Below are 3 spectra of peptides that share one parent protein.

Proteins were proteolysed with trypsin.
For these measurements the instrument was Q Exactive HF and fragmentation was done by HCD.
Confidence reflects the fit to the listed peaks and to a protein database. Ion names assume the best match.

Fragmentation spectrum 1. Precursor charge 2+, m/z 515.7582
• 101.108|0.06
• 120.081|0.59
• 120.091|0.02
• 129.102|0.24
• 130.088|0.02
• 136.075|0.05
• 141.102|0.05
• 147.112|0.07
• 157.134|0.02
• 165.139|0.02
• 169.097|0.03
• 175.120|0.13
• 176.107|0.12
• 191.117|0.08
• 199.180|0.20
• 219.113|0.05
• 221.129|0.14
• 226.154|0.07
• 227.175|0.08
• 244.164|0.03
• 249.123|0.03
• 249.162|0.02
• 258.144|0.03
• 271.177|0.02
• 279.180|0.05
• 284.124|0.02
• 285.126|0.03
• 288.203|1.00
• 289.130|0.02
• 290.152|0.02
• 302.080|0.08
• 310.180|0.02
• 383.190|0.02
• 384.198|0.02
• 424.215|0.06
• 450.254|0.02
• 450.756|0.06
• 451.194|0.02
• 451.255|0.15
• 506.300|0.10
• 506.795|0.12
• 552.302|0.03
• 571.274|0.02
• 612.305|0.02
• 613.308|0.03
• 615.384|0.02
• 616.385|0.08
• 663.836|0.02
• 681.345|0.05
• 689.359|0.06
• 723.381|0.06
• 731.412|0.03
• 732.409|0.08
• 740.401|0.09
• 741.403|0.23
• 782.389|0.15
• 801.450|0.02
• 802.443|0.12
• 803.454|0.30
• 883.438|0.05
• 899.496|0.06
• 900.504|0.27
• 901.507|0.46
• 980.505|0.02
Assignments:
y1: 147.112
y4: 552.302
y5: 681.345
y6: 782.389
y7: 883.438
b2: 249.123
y1-H2O: 129.102
y1-NH3: 130.088
y2-H2O: 258.144
y6-NH3++: 383.190
a2: 221.129
Imm-K: 101.108
Imm-F: 120.081
Imm-Y: 136.075
Candidate: FTTEYLEK
Certainty: near certain, 99%

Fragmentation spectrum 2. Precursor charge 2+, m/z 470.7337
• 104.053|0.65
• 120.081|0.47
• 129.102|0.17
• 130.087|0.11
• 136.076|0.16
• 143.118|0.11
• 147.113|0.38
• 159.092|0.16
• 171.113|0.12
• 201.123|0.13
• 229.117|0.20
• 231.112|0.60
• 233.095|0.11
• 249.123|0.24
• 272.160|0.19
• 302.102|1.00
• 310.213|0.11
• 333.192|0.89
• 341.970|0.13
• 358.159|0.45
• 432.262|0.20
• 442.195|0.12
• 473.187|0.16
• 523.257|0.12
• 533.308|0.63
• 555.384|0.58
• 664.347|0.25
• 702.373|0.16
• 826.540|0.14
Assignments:
y1: 147.113
y2: 333.192
y3: 432.262
y4: 533.308
y5: 664.347
y1-H2O: 129.102
y1-NH3: 130.087
a2: 249.123
internal TV: 201.123
internal MT: 233.095
Imm-M: 104.053
Imm-F: 120.081
Imm-W: 159.092
Candidate: EFMTVWK
Certainty: near certain, 99%

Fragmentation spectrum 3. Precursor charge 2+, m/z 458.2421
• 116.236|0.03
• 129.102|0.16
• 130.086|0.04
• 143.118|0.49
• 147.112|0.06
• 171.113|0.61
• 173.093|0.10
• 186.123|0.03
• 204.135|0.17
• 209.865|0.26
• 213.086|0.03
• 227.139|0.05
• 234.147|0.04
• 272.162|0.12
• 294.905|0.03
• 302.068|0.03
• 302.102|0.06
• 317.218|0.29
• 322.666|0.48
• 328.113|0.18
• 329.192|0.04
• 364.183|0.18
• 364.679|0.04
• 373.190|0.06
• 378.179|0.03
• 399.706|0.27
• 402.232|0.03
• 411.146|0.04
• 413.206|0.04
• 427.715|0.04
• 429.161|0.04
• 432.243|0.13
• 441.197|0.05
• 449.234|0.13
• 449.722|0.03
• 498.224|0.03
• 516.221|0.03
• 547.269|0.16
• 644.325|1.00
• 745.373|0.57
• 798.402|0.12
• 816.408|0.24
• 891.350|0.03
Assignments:
y1: 147.112
y2: 204.135
y3: 317.218
y4: 432.243
y5: 547.269
y6: 644.325
y6++: 322.666
y7: 745.373
y7++: 373.190
y8: 816.408
b2: 171.113
b3: 272.162
y1-H2O: 129.102
y1-NH3: 130.086
y2-H2O: 186.123
y7-H2O++: 364.183
y7-NH3++: 364.679
y8-H2O: 798.402
y8-H2O++: 399.706
a2: 143.118
precursor-H2O++: 449.234
internal AT: 173.093
internal PD: 213.086
internal PDD: 328.113
internal TPDD: 429.161
internal PDDL: 441.197
Candidate: VATPDDLGK
Certainty: near certain, 99%

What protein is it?
Biotin carboxylase (BSQ49_03630, A0A3Q8CYB0, Liquorilactobacillus hordei).

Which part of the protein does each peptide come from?
VATPDDLGK (171-179), FTTEYLEK (437-444), EFMTVWK (445-451).

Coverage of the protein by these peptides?
24 of the 454 residues, or 5%.